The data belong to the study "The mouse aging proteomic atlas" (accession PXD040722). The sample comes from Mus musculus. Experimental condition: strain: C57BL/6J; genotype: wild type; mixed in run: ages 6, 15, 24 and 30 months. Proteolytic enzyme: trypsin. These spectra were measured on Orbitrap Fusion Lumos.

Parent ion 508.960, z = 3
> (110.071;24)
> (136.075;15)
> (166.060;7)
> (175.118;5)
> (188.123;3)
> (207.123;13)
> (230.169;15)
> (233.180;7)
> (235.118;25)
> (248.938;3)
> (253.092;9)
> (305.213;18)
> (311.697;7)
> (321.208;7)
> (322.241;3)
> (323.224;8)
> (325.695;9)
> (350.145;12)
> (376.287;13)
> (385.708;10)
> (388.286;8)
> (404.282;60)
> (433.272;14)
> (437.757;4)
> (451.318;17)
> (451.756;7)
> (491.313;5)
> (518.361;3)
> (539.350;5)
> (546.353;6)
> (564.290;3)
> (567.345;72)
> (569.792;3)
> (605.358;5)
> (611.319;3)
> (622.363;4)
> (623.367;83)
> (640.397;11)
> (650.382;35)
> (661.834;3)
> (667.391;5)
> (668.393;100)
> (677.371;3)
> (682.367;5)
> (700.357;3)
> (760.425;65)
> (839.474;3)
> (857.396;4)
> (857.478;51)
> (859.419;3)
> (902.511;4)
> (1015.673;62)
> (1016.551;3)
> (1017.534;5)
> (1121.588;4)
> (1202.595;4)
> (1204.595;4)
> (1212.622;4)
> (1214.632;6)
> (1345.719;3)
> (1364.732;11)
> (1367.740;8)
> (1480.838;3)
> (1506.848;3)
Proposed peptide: (tmtpro)-VYTPHDGK(tmtpro) - 99%
Modifications: a TMTpro tag on the N-terminus and a TMTpro tag on K8
Formula: C57[13C]14H111N13[15N]4O19
Monoisotopic mass: 1523.8593 Da
Matched intensity: 71%
Bond coverage: 7 of 7
Source protein: Spectrin beta chain, erythrocytic (Sptb, P15508)
Residues: 380-387
Taxon: Mus musculus
Order not fixed by the main ion series: none
Peak labels: b3 = 668.393, y3 = 623.367, b2 = 567.345, y4 = 760.425, b1 = 404.282, y5 = 857.478, b3-H2O = 650.382, internal-PH = 235.118, immonium H = 110.071, tag ion = 305.213, y1 = 451.318, immonium Y = 136.075, internal-PH-CO = 207.123, a1 = 376.287, internal-PHD = 350.145, a3 = 640.397, internal-HD = 253.092, b5^2 = 451.756, y3-H2O = 605.358, b6 = 1017.534, a2 = 539.350, y2-NH3 = 491.313, y7 = 1121.588, b5 = 902.511, y5-H2O = 839.474